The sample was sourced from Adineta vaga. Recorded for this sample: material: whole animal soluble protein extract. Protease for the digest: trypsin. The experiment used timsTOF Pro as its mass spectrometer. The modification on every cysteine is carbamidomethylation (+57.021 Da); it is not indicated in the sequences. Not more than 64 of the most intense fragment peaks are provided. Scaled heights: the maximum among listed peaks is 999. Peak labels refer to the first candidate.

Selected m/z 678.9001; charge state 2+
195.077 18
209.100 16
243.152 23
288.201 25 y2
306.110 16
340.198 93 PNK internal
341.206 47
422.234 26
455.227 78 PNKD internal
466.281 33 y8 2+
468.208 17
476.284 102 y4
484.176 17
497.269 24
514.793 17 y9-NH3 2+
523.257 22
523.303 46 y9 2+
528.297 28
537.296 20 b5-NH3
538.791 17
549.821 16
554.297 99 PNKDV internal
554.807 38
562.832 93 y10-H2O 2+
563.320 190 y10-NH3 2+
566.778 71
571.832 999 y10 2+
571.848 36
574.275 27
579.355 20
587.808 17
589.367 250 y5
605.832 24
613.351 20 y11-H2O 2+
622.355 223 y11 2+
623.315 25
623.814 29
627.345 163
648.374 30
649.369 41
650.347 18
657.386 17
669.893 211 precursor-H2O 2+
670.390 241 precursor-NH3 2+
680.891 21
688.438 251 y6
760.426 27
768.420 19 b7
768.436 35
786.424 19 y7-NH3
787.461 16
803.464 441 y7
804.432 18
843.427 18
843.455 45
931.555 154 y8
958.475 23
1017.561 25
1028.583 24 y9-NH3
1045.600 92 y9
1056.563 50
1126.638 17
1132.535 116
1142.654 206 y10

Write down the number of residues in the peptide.
A total of 12 residues.

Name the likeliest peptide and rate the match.
1) LTPNKDVLTSIR	secure, 99%

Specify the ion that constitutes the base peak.
m/z 571.832 is labelled y10 2+, which refers to the last 10 residues (PNKDVLTSIR), charge 2+.

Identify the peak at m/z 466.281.
The m/z 466.281 peak is y8 2+, meaning the last 8 residues (KDVLTSIR), charge 2+.